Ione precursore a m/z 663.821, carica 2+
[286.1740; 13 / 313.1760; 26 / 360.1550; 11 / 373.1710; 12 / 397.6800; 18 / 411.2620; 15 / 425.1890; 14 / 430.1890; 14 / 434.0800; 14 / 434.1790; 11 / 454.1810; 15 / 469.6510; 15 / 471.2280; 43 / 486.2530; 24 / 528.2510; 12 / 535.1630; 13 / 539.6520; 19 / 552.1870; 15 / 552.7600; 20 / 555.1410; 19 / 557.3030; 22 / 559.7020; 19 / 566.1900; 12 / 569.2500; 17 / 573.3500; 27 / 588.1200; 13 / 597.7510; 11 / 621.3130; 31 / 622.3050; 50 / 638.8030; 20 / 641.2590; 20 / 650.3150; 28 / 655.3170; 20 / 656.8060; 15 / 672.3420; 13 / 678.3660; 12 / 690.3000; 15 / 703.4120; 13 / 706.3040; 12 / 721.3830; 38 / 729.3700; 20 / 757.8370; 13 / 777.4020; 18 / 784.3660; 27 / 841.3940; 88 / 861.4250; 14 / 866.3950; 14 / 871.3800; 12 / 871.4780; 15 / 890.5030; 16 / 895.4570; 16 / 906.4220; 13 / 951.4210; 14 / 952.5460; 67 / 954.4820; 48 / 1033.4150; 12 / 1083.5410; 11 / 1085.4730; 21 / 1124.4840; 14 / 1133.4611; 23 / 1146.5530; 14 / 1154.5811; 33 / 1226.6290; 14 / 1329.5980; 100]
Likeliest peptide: TAAEIGYPVMM[+15.9949]K
Estimated confidence: tentative
Close rivals: TAAEIGYPVM[+15.9949]MK (tentative)
Positional isomers that this scan does not fully resolve.
Protein match: Biotin carboxylase (SAMN05444388_111143, A0A1M5TIG9); Position in protein: 147-158; Species: Flavobacterium johnsoniae
Interpreted peaks under the best match:
- 841.3940: y7
- 954.4820: y8
- 1154.5811: y10
- 621.3130: y5
- 784.3660: y6
- 486.2530: b5
- 655.3170: prec-NH3++
- 777.4020: y7-CH4SO
- 425.1890: y3
- 373.1710: b4
- 1083.5410: y9

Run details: Organism: Flavobacterium johnsoniae. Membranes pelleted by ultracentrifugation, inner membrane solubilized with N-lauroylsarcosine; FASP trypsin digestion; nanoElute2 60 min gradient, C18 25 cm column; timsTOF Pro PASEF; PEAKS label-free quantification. Enzyme: trypsin. MS/MS acquired on timsTOF Pro.